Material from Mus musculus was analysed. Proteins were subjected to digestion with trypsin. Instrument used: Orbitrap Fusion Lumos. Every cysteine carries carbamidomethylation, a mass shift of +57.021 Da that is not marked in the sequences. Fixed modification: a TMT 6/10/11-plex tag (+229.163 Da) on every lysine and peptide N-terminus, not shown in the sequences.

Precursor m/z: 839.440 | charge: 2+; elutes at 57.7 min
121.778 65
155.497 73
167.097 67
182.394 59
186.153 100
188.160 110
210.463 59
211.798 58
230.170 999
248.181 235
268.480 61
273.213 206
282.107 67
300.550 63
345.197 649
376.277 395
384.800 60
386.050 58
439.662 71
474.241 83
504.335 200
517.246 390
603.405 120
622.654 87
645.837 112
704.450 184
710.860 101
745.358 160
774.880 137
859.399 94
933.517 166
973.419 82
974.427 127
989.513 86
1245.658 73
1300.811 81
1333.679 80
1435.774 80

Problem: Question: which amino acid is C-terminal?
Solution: Lysine, symbol K.

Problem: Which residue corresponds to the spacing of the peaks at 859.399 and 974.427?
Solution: Here the gap is 115.028, a match for aspartate (D) with its residue mass of 115.027.

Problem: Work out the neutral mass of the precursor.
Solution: 1676.865 Da, the result of (m/z minus 1.00728) times 2.

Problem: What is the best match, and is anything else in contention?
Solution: N(deam)GDIDNDTVQK, 99%

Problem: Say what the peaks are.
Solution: 230.170 [intact tag]; 345.197 [b1]; 376.277 [y1]; 504.335 [y2]; 517.246 [b3]; 603.405 [y3]; 704.450 [y4]; 745.358 [b5]; 859.399 [b6]; 933.517 [y6]; 974.427 [b7]; 1333.679 [y10]

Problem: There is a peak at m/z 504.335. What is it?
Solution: Assignment for m/z 504.335: y2, i.e. the last 2 residues (QK), charge 1+.

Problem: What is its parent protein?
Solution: ATP-dependent 6-phosphofructokinase, platelet type (Pfkp, Q9WUA3), residues 150 to 160.

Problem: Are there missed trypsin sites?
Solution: None were missed.